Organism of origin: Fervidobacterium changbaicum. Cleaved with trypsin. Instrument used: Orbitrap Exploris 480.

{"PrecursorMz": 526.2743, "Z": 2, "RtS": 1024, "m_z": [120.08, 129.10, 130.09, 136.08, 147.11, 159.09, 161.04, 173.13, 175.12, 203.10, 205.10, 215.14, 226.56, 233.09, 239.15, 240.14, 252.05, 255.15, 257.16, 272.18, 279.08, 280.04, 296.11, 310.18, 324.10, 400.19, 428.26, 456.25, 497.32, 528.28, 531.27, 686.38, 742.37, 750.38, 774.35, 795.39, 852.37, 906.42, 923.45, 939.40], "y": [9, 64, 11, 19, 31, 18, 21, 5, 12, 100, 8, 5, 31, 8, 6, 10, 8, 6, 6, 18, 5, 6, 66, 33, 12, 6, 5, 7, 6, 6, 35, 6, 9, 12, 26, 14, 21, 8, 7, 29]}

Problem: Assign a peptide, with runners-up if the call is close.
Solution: KQGDVVDYK 0.99

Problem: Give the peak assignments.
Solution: y1 at 147.11, y2 at 310.18, y7 at 795.39, y8 at 923.45, b2 at 257.16, b5 at 528.28, b7 at 742.37, y1-H2O at 129.10, y1-NH3 at 130.09, y8-NH3 at 906.42, b2-H2O at 239.15, b2-NH3 at 240.14, internal QGDV at 400.19, imm. Y at 136.08

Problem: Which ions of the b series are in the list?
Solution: b2, b5 and b7.

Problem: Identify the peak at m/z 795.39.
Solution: The peak at m/z 795.39 is assigned to y7, which represents the last 7 residues (GDVVDYK), charge 1+.